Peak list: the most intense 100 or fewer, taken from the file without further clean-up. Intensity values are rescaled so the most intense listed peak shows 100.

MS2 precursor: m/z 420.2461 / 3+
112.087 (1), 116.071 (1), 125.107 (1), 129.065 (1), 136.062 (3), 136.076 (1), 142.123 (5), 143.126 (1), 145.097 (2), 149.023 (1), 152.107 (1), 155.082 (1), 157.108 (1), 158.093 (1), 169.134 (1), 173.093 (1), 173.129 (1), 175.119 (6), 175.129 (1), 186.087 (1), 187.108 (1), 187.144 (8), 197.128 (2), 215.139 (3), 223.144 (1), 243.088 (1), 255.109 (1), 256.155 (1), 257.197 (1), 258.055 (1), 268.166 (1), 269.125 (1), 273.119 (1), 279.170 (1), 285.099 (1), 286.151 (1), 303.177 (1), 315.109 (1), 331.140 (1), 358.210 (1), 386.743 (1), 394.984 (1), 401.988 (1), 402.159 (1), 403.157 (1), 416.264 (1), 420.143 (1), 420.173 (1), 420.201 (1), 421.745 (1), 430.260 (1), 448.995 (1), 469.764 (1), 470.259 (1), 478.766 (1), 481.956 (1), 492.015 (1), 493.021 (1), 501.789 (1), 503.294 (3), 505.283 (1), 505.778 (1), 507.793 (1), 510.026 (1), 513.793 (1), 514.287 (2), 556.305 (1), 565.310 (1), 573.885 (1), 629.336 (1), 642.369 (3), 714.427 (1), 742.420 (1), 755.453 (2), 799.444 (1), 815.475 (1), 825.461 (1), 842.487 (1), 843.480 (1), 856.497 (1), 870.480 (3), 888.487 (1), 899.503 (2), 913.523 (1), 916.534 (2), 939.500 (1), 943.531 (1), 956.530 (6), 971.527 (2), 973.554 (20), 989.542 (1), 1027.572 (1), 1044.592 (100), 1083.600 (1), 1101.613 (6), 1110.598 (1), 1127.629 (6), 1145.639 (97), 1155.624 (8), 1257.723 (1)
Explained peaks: {"175.119": "y1 +R", "303.177": "y2 +Q", "416.264": "y3 +I", "503.294": "y4 +S", "386.743": "y6^2 +LR", "430.260": "y7^2 +S", "916.534": "y8 +G", "973.554": "y9 +G", "1044.592": "y10 +A", "1145.639": "y11 +T", "215.139": "b2 +IT", "157.108": "y1-18", "158.093": "y1-17", "286.151": "y2-17", "642.369": "y5-17", "755.453": "y6-17", "842.487": "y7-17", "899.503": "y8-17", "956.530": "y9-17", "478.766": "y9-17^2", "1027.572": "y10-17", "513.793": "y10-18^2", "514.287": "y10-17^2", "1127.629": "y11-18", "197.128": "b2-18", "268.166": "b3-18", "825.461": "b9-18", "187.144": "a2", "129.065": "int AG", "145.097": "int TA-28", "155.082": "int TA-18", "173.093": "int TA", "186.087": "int AGG", "273.119": "int AGGS", "112.087": "R-17 immonium"}
Ranking: {"ITAGGSLRSIQR": "99%"}
PTMs: none; Chemical formula: C52H95N19O17; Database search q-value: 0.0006; Observed mass: 1257.716 Da

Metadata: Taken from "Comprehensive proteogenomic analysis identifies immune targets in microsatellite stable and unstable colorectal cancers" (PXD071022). The sample under study is from Homo sapiens. Experimental condition: material: primary tumor tissue (colon); clinical group: colorectal adenocarcinoma; extract: HLA class I peptides (W6/32 immunoprecipitation). Sample preparation did not include digestion with a protease. Instrument = Orbitrap Ascend.